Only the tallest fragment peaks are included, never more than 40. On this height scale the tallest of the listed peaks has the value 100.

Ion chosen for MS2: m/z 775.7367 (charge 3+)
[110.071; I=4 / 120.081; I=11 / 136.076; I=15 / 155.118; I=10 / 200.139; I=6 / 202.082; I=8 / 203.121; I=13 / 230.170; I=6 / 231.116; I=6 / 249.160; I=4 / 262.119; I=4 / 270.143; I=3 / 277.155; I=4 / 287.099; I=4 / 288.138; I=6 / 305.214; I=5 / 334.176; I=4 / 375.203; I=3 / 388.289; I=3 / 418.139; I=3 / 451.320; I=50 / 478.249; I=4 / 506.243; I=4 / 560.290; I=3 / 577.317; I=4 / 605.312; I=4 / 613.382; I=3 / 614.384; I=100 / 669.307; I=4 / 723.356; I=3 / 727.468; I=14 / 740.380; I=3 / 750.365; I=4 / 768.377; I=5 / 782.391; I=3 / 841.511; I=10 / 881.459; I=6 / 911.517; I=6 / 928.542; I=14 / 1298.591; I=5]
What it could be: {"VMGFGLYLMDGNVSNIYK(tmtpro)": "almost certain, 99%"}
Formula: C100[13C]7H166N22[15N]2O29S2; Share of listed intensity explained: 85%; Bond coverage: 11 of 17; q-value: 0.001; Source protein: Cytoplasmic FMR1-interacting protein (Cyfip2, A0A0G2JT63); Species: Rattus norvegicus
Peak identities: y2 at 614.384; y1 at 451.320; immonium Y at 136.076; y5 at 928.542; y3 at 727.468; a2 at 203.121; immonium F at 120.081; y4 at 841.511; int SN at 202.082; b3 at 288.138; y5-NH3 at 911.517; b8 at 881.459; b2 at 231.116; b12 at 1298.591; b7 at 768.377; cleaved tag at 305.214; int DGN at 287.099; int LY-CO at 249.160; int GFG at 262.119; b6 at 605.312; int GLY at 334.176; b7-H2O at 750.365; a6 at 577.317; int LY at 277.155; a7 at 740.380; int GFGL at 375.203; int MDGN at 418.139

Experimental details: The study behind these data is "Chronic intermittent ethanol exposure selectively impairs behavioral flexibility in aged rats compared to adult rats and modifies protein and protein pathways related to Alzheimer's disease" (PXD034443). The sample was sourced from Rattus norvegicus. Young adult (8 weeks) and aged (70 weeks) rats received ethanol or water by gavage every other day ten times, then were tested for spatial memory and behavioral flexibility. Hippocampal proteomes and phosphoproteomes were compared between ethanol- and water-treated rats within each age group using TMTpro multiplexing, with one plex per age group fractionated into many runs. Experimental condition: material: hippocampus; time: young adult (8 weeks old at start); tmt mix: ethanol gavage and water gavage rats; fraction: 14. The digestion used trypsin. The peptides were measured on Q Exactive HF.